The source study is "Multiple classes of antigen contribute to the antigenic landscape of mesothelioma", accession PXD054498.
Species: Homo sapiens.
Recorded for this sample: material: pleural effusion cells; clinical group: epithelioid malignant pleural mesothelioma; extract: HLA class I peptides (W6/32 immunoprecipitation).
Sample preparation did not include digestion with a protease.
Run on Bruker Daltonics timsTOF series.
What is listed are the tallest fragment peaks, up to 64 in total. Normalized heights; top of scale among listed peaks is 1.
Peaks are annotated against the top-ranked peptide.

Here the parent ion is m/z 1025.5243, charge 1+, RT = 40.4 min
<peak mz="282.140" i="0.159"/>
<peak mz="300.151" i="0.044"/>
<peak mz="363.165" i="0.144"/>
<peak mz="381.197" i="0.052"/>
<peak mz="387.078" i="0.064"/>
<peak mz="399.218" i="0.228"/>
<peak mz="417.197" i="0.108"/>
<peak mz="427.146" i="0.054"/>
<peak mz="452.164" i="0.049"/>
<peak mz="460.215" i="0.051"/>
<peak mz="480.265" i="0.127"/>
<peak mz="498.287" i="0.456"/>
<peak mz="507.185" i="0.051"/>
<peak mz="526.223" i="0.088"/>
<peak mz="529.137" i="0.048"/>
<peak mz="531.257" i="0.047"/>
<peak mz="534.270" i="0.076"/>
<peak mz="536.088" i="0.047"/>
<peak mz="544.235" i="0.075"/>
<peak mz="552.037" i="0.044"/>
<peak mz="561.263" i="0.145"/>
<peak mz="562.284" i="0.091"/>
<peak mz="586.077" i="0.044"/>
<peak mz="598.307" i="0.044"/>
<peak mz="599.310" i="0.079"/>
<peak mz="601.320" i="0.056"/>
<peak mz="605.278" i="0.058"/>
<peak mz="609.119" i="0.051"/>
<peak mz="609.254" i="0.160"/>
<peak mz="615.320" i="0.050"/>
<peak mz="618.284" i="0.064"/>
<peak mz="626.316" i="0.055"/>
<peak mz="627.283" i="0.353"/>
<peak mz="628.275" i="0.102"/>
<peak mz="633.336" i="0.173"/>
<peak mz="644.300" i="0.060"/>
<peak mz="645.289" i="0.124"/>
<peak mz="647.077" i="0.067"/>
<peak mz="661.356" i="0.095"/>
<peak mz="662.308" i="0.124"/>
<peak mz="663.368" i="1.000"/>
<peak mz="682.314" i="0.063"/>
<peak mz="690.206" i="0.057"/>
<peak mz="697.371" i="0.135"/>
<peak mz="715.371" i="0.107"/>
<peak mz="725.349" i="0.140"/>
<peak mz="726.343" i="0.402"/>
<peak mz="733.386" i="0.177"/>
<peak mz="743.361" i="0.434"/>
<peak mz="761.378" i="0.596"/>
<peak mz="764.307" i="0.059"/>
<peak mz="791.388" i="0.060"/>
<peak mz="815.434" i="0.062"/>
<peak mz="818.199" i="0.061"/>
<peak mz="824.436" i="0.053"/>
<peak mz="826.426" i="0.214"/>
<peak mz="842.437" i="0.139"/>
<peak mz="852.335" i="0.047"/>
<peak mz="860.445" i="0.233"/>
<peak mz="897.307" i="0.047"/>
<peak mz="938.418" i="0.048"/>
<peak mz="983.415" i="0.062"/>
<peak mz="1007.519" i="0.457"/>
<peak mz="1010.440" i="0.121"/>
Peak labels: 282.140 [internal PTT-H2O]; 300.151 [internal PTT]; 363.165 [b3]; 399.218 [internal PTTV]; 460.215 [b4]; 498.287 [internal PTTVV]; 544.235 [b5-NH3]; 561.263 [b5]; 644.300 [b6-H2O]; 645.289 [b6-NH3]; 662.308 [b6]; 663.368 [y6]; 733.386 [a7]; 743.361 [b7-H2O]; 761.378 [b7]; 826.426 [y7]; 842.437 [b8-H2O]; 860.445 [b8]; 1007.519 [p-H2O]
Possible identities:
1. QAYPTTVVF, confident, 99%
Monoisotopic mass: 1024.5229 Da
Precursor error: -5.8 ppm
Species: Homo sapiens
Observed mass: 1024.517 Da
Order taken from the database: Q1-A2